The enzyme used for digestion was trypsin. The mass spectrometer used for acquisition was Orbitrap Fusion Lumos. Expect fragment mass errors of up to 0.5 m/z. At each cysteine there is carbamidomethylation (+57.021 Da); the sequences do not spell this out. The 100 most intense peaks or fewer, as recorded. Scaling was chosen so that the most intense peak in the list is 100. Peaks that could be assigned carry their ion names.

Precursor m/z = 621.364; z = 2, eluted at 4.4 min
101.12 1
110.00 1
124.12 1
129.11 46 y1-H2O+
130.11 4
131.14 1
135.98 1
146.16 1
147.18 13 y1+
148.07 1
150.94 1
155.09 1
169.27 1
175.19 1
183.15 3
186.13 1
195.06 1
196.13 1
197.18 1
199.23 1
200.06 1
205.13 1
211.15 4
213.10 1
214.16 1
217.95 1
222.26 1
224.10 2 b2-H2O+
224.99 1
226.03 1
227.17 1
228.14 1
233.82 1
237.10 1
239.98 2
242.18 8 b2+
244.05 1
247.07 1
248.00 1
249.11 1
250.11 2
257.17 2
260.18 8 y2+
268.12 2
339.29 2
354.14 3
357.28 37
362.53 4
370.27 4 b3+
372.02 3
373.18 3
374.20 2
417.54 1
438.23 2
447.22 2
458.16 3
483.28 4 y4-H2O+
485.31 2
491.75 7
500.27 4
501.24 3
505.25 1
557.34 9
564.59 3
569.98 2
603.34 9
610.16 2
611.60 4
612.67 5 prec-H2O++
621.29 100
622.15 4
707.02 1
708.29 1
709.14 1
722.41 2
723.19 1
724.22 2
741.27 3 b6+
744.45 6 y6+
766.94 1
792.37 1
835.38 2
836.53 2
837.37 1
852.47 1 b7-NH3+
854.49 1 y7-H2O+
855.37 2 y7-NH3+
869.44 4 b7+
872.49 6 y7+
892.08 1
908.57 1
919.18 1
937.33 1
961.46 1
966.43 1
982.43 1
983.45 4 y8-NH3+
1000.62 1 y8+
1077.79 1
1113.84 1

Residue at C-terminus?
Lysine, i.e. K.

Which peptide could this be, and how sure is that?
LKQQNEQLIK - 99%

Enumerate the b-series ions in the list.
b2, b3, b6 and b7.

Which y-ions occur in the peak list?
y1, y2, y6, y7 and y8.

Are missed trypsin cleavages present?
n = 1; after K2.